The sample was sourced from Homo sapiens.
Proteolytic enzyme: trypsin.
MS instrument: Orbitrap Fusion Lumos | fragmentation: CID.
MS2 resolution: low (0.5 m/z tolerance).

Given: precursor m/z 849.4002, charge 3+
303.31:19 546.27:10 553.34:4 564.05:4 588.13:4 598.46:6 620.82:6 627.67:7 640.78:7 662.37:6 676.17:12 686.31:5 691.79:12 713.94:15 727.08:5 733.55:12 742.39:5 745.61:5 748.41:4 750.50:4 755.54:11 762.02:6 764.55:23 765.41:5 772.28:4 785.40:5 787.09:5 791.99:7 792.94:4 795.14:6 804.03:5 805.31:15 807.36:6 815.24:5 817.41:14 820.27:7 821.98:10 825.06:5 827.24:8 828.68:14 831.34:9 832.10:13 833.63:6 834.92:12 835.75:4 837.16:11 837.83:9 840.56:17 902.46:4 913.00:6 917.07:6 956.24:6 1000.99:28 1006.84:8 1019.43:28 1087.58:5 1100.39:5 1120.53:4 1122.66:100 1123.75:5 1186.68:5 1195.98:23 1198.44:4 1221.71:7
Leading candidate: (+229.16)-GRPGPQPWC(+45.99)ATTPNFDQDQR
How sure: 90%
Formula: C106[13C]4H165N32[15N]O33S2; Monoisotopic mass: 2545.1794 Da; Mass error: -0.2 ppm; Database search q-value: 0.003; From protein: Coagulation factor XII (F12, P00748); Order not shown by the fragments: G1-W8, C9-A10, P13-D16, Q17-D18
Assigned peaks: {"y2": 303.31, "y4": 546.27, "b8++": 553.34, "b11++": 713.94, "b12-H2O++": 755.54, "b12++": 764.55, "y13-H2O++ or b6-NH3": 805.31, "b7-NH3": 902.46, "b16++": 1000.99, "y8": 1019.43, "b8-H2O": 1087.58, "y9": 1120.53, "b18++": 1122.66, "b19++": 1186.68, "y10": 1221.71}